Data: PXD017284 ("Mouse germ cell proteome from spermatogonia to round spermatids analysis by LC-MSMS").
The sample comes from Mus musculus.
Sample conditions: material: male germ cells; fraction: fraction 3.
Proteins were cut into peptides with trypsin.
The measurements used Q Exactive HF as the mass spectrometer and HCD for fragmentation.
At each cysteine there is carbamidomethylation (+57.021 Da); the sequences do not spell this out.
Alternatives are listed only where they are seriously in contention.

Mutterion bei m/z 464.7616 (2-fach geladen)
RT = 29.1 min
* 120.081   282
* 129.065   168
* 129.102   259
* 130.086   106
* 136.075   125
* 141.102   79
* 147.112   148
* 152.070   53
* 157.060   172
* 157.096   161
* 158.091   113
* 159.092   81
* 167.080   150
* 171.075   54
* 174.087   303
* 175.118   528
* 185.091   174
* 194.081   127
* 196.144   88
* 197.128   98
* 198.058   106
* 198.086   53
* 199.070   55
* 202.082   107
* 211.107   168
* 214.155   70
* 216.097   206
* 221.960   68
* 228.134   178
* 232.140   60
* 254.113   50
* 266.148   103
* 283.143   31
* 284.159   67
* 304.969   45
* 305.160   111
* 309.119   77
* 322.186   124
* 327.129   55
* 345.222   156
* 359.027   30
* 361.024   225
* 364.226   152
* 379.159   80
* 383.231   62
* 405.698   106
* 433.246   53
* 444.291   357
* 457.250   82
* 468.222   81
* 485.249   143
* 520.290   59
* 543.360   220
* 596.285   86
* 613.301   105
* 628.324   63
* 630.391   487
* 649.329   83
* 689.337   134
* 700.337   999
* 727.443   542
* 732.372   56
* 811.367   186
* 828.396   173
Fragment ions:
m/z 175.118: y1
m/z 232.140: y2
m/z 345.222: y3
m/z 444.291: y4
m/z 543.360: y5
m/z 630.391: y6
m/z 727.443: y7
m/z 364.226: y7^2
m/z 202.082: b2
m/z 158.091: y1-17
m/z 174.087: a2
m/z 266.148: int PSV-18
m/z 284.159: int PSV
Ranked matches: {"NSPSVVIGR": "near certain"}
Mods: none | Molecular formula: C39H69N13O13 | Precursor mass error: -5.5 ppm | Share of listed intensity explained: 33% | Backbone bonds with an ion: 7 of 8 | Source protein: Lipoyl amidotransferase LIPT1, mitochondrial (Lipt1, Q8VCM4) | Residues: 68-76 | Organism: Mus musculus | Measured neutral mass: 927.509 Da | Order not shown by the fragments: N1-S2